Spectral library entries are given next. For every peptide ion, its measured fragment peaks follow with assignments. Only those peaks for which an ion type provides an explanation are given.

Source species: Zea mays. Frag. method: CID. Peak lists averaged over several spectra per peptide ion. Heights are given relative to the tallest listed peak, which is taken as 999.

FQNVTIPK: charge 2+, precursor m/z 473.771
mass=214.115, height=100 "internal NV"
mass=226.150, height=63 "y2-H2O"
mass=243.104, height=42 "internal QN"
mass=244.161, height=674 "y2"
mass=259.102, height=90 "b2-NH3"
mass=276.129, height=229 "b2"
mass=297.150, height=382 "internal NVT-H2O"
mass=315.160, height=189 "internal NVT"
mass=342.171, height=68 "internal QNV"
mass=357.244, height=167 "y3"
mass=373.144, height=65 "b3-NH3"
mass=390.171, height=220 "b3"
mass=391.226, height=89 "y7-H2O²⁺"
mass=428.243, height=73 "internal NVTI"
mass=443.217, height=99 "internal QNVT"
mass=458.290, height=214 "y4"
mass=461.243, height=71 "a4"
mass=465.251, height=63 "precursor-NH3²⁺"
mass=489.238, height=107 "b4"
mass=557.357, height=236 "y5"
mass=572.275, height=148 "b5-H2O"
mass=590.289, height=136 "b5"
mass=654.371, height=91 "y6-NH3"
mass=671.399, height=999 "y6"
mass=685.357, height=64 "b6-H2O"
mass=686.346, height=68 "b6-NH3"
mass=781.445, height=41 "y7-H2O"
mass=799.456, height=389 "y7"
ID confidence: 0.99

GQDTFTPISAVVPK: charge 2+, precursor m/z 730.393
mass=244.161, height=112 "y2"
mass=301.109, height=84 "b3"
mass=343.228, height=89 "y3"
mass=385.129, height=54 "b4-NH3"
mass=402.156, height=171 "b4"
mass=465.190, height=58 "internal DTFT"
mass=468.274, height=99 "internal PISAV"
mass=513.332, height=43 "y5"
mass=521.228, height=100 "a5"
mass=531.211, height=126 "b5-H2O"
mass=549.223, height=131 "b5"
mass=600.363, height=105 "y6"
mass=622.275, height=50 "a6"
mass=628.839, height=45 "y12-H2O²⁺"
mass=632.258, height=178 "b6-H2O"
mass=650.268, height=215 "b6"
mass=721.377, height=182 "precursor-H2O²⁺"
mass=810.497, height=999 "y8"
mass=911.545, height=583 "y9"
mass=1058.611, height=270 "y10"
mass=1117.541, height=46 "b11"
mass=1159.656, height=122 "y11"
mass=1198.594, height=42 "b12-H2O"
mass=1274.684, height=165 "y12"
ID confidence: 0.99